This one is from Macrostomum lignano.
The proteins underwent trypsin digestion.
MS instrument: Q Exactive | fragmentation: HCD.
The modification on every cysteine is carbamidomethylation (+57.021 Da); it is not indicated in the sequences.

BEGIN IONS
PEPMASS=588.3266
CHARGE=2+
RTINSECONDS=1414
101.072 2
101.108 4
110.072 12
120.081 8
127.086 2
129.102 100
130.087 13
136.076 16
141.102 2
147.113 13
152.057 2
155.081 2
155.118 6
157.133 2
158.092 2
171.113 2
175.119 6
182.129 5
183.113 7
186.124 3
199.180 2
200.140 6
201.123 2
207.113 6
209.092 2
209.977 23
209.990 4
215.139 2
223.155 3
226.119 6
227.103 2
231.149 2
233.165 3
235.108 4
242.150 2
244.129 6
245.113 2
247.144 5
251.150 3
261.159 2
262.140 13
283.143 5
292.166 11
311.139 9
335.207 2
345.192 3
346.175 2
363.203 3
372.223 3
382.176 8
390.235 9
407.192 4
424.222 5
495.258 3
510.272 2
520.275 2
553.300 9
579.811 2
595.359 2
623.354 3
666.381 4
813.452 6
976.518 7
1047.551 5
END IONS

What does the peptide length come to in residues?
9 residues.

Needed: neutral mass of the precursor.
From (m/z − 1.00728) × 2 we get 1174.639 Da.

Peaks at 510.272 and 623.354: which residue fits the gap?
For a gap of 113.082, the match is leucine or isoleucine (L/I), with residue mass 113.084.

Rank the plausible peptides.
KAYFIYKDK, 99%

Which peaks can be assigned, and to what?
129.10: y1-H2O
136.08: Y immonium
130.09: y1-NH3
147.11: y1
262.14: y2
390.24: y3
553.30: y4
382.18: internal AYF
120.08: F immonium
976.52: y7
183.11: b2-NH3
200.14: b2
813.45: y6
244.13: y2-H2O
1047.55: y8
182.13: b2-H2O
424.22: internal YFI
666.38: y5
101.11: a1
407.19: internal YKD
345.19: b3-H2O
623.35: b5
363.20: b3
372.22: y3-H2O
495.26: internal AYFI
346.18: b3-NH3
520.28: internal IYKD
245.11: y2-NH3
510.27: b4
595.36: a5
335.21: a3
579.81: precursor-NH3(2+)

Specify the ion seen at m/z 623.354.
The ion at m/z 623.354 is b5, corresponding to the first 5 residues (KAYFI), charge 1+.

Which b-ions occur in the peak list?
b2, b3, b4 and b5.